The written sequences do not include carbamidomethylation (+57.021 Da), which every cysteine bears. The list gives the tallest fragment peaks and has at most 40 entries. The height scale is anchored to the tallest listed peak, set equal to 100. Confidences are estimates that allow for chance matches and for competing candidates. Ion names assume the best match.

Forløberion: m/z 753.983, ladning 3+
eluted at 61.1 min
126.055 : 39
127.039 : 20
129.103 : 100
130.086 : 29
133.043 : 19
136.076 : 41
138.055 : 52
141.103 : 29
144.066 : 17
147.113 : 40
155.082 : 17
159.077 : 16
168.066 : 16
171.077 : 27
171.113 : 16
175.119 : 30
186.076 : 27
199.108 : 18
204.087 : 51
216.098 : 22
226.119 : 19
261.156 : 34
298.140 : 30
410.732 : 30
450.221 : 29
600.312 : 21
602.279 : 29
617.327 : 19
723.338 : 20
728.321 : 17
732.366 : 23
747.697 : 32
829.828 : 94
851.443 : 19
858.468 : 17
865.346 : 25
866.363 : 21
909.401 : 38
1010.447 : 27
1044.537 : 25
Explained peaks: 147.113 y1 +K, 450.221 y4 +STD, 723.338 y6 +CI, 909.401 y8 +GE, 1010.447 y9 +T, 829.828 y15++, 865.346 y16++ +A, 602.279 b6, 129.103 y1-H2O, 130.086 y1-NH3, 298.140 b3-H2O, 226.119 internal-APG, 133.043 immonium C(cam)
Suggested sequence: DSISQAPGSCSCTGECISTDK
Confidence: 0.90
Chemical formula: C86H142N26O39S3; Monoisotopic mass: 2258.9090 Da; Share of listed intensity explained: 42%; Backbone bonds with an ion: 7 of 20; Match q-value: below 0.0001; Protein: Alanine--glyoxylate aminotransferase 2, mitochondrial (A0A8R1WNA8); Location: 214-234; Species: Bombyx mori; Observed mass: 2258.927 Da; Residues whose order the peaks leave open: D1-Q5, P7-C12, G14-E15, C16-I17, S18-D20

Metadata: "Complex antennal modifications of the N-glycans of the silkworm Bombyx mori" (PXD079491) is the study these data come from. Sample origin: Bombyx mori. The study characterises the N-glycome and N-glycoproteome of the silkworm Bombyx mori larvae and pupae, including virus-susceptible and virus-resistant strains, and finds glucuronylated and phosphorylcholine-modified glycans. The deposited run is a HILIC-enriched tryptic glycopeptide sample used to identify which proteins carry these glycans. Sample conditions: extract: HILIC glycopeptide enrichment, trypsin in-solution digest. The digest was prepared with trypsin. Spectra from Q Exactive HF, fragmentation method HCD.